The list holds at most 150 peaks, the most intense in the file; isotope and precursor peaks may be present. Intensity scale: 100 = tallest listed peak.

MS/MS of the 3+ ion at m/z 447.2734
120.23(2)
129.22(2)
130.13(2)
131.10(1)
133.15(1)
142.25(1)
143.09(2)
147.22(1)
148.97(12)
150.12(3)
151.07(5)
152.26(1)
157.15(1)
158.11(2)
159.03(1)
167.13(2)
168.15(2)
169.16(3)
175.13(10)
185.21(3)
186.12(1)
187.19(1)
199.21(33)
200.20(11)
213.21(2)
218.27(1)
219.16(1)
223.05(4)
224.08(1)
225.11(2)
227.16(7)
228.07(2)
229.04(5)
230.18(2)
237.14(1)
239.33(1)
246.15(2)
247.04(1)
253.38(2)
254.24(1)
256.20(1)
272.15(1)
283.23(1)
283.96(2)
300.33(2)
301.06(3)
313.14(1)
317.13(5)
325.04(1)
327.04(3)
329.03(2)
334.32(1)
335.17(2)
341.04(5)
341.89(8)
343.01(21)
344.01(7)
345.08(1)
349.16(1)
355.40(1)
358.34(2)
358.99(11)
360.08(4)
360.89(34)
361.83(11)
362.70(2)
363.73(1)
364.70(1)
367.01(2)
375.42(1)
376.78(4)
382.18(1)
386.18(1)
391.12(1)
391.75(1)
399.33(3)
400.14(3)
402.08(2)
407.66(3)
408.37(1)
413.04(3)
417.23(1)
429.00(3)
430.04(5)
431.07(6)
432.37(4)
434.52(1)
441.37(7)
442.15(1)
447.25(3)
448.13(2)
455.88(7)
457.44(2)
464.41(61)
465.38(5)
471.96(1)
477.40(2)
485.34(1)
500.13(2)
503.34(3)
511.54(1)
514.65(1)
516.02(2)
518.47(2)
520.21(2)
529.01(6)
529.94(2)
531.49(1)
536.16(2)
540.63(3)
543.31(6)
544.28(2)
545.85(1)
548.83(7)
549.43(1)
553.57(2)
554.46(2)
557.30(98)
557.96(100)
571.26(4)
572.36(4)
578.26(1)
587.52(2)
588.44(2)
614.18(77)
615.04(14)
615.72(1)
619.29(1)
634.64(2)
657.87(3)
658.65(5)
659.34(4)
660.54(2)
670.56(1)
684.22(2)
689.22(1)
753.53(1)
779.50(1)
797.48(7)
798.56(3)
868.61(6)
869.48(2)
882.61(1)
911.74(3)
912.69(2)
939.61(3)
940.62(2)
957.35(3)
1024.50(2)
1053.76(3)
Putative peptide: LLGEIRDLLAAR 99%
Modified residues: none
Theoretical neutral mass: 1338.7983 Da
Mass error: +0.0 ppm
Intensity explained: 39%
Bonds covered: 8 of 11
Identified fragments: 175.13 is y(1), 199.21 is a(2), 227.16 is b(2), 317.13 is y(3), 341.89 is b(6)++, 464.41 is y(8)++, 529.01 is y(9)++, 543.31 is y(5), 544.28 is y(5) M+1, 557.30 is y(10)++, 614.18 is y(11)++, 797.48 is b(7), 798.56 is b(7) M+1

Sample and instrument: The sample originates from Methylorubrum extorquens PA1. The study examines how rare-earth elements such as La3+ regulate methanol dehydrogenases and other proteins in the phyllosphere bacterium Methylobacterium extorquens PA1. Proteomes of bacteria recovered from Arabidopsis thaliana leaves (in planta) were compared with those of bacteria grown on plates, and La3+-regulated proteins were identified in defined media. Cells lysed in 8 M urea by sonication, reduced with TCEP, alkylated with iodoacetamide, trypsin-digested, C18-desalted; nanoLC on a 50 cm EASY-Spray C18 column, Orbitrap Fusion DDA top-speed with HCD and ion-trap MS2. Sample details: strain: PA1; material: bacterial cells. The protease here was trypsin. Mass spectrometer: Orbitrap Fusion. Fragmentation method: HCD. Fragments were measured at unit resolution, so match them within 0.5 m/z.